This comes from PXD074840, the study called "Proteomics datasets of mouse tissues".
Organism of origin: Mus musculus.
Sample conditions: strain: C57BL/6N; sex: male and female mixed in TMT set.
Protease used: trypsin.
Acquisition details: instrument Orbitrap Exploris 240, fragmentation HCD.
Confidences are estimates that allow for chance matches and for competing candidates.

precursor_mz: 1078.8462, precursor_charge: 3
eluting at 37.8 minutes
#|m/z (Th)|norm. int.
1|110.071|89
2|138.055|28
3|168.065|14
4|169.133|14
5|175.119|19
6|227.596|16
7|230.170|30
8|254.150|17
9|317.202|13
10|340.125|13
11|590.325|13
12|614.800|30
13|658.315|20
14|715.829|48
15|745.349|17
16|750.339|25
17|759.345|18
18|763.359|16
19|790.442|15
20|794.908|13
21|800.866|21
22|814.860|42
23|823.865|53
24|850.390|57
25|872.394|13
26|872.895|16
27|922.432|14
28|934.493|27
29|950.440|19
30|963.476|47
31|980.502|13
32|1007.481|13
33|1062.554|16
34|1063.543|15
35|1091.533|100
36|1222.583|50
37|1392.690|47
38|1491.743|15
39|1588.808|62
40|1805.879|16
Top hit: (tmt)-SQASC(cam)SLQHSDSEPVGIC(cam)QGSTVQSSLR (confident)
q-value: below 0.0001; Protein: Fetuin-B (Fetub, Q9QXC1); Position in protein: 220-247; Species: Mus musculus; Measured neutral mass: 3233.517 Da
Peak identities: y1 (175.119); y5 (590.325); y7 (790.442); y9 (934.493); y10 (1062.554); y11 (1222.583); y13 (1392.690); y14 (1491.743); y15 (1588.808); y15^2+ (794.908); b1 (317.202); b5 (763.359); b6 (850.390); b7 (963.476); b8 (1091.533); b9^2+ (614.800); b10^2+ (658.315); b11^2+ (715.829); b12^2+ (759.345); b13^2+ (823.865); b14^2+ (872.394); b16^2+ (950.440); b5-18 (745.349); b12-18^2+ (750.339); b13-18^2+ (814.860); a8 (1063.543); PVG internal (254.150); HSD internal (340.125); immonium H (110.071); tag ion (230.170); b14^2+ isotope (872.895)